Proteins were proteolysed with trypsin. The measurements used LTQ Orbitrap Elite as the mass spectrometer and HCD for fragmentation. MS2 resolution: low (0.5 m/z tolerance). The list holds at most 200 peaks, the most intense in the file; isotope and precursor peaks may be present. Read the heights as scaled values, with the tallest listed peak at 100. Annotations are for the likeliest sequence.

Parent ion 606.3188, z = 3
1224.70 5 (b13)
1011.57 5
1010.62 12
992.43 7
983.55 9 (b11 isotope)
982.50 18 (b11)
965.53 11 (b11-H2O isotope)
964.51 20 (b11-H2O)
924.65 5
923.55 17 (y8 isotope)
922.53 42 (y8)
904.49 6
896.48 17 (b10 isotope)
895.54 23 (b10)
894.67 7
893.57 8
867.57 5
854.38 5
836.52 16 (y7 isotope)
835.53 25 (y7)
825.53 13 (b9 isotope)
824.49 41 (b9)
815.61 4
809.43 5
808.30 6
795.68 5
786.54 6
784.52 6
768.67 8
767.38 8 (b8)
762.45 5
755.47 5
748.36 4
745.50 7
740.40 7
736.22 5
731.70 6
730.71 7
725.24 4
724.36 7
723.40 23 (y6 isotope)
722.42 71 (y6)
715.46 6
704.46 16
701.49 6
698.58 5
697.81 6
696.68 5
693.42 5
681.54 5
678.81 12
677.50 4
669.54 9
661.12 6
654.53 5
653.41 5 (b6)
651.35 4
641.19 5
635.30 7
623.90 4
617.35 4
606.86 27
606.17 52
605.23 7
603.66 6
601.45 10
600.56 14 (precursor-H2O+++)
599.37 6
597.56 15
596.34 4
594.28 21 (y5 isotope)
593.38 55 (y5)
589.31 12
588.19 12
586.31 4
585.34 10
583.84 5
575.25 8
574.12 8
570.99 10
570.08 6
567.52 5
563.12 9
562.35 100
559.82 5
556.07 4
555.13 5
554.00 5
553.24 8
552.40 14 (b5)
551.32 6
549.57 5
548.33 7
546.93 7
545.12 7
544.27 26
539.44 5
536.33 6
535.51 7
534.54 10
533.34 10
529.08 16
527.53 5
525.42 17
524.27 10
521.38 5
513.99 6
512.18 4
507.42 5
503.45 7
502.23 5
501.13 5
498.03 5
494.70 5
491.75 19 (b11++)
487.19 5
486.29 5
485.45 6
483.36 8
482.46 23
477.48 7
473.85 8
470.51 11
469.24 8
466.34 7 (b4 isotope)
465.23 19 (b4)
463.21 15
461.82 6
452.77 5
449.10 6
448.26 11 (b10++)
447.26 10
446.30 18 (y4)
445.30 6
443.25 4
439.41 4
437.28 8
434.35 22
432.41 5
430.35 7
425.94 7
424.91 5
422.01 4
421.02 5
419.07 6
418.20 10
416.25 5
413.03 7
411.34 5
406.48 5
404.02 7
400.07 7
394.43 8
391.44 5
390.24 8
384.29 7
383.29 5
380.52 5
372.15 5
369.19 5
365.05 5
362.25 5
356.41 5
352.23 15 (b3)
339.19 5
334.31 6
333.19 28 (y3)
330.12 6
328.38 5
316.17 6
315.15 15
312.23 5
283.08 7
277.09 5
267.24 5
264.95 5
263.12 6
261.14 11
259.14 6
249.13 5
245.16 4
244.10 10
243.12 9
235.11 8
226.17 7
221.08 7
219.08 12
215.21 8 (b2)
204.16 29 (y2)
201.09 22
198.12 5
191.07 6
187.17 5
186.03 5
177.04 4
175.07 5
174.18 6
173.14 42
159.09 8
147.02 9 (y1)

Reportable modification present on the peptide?
Modifications to report: none.

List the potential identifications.
ITHISTGGGASLEFLEGK
Match probability: 99%

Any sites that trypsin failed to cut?
Count: 0.

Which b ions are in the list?
b2, b3, b4, b5, b6, b8, b9, b10, b11 and b13.